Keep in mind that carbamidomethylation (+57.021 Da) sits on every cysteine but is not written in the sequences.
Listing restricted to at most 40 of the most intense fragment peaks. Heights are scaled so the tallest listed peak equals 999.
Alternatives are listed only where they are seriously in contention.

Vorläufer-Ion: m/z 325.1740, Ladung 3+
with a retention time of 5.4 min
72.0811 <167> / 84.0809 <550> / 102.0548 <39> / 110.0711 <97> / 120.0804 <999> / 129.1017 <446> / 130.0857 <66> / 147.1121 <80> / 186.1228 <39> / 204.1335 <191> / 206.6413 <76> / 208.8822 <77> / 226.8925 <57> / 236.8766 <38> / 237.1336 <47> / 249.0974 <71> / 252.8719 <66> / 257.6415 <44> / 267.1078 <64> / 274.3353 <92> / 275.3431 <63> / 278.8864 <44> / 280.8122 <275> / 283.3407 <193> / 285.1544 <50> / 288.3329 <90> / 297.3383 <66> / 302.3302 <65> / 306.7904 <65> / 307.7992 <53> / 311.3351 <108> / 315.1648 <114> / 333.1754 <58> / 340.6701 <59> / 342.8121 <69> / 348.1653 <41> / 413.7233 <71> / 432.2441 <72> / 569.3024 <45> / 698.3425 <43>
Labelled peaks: y1 = 147.1121 | y2 = 204.1335 | y3 = 333.1754 | y4 = 432.2441 | y5 = 569.3024 | y5 2+ = 285.1544 | y6 = 698.3425 | y7 2+ = 413.7233 | y1-H2O = 129.1017 | y1-NH3 = 130.0857 | y2-H2O = 186.1228 | y3-H2O = 315.1648 | y6-H2O 2+ = 340.6701 | int(HV) = 237.1336 | int(EH-H2O) = 249.0974 | int(EH) = 267.1078 | Imm-V = 72.0811 | Imm-K-NH3 = 84.0809 | Imm-E = 102.0548 | Imm-H = 110.0711 | Imm-F = 120.0804
Best candidate: FKEHVEGK
How sure: 99%
Chemical formula: C44H68N12O13; Calculated monoisotopic mass: 972.5029 Da; Mass error: -2.8 ppm; Backbone bonds with an ion: 7 of 7; Organism: Mus musculus; Order taken from the database: none

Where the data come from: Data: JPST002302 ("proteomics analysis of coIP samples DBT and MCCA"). The sample was taken from Mus musculus. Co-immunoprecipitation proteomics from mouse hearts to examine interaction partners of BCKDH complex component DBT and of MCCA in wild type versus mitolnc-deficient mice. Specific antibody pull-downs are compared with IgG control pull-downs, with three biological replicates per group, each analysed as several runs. Recorded for this sample: treatment: anti-DBT antibody pull-down. For digestion, trypsin was used. Spectra from Q Exactive, fragmentation method HCD.